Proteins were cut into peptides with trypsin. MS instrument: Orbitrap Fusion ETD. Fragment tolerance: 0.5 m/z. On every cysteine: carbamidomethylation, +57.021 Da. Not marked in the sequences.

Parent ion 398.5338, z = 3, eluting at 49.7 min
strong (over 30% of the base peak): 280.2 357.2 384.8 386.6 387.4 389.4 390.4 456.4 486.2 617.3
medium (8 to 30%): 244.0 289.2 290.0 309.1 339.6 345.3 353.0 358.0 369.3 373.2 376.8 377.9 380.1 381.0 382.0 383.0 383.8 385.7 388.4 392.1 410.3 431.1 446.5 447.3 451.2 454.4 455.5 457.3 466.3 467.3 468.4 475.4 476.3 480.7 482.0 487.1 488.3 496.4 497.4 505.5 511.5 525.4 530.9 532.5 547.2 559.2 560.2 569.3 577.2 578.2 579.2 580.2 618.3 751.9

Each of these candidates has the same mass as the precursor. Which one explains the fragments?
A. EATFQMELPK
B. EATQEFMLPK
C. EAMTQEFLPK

Chosen: A (EATFQMELPK).

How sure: 99%
Peaks accounted for: 244.0: y2, 280.2: b5-H2O++, 289.2: b5++, 309.1: y5++, 357.2: y3, 373.2: y6++, 431.1: b4-H2O, 486.2: y4, 487.1: y4 iso1, 497.4: y8++, 577.2: b5, 617.3: y5, 618.3: y5 iso1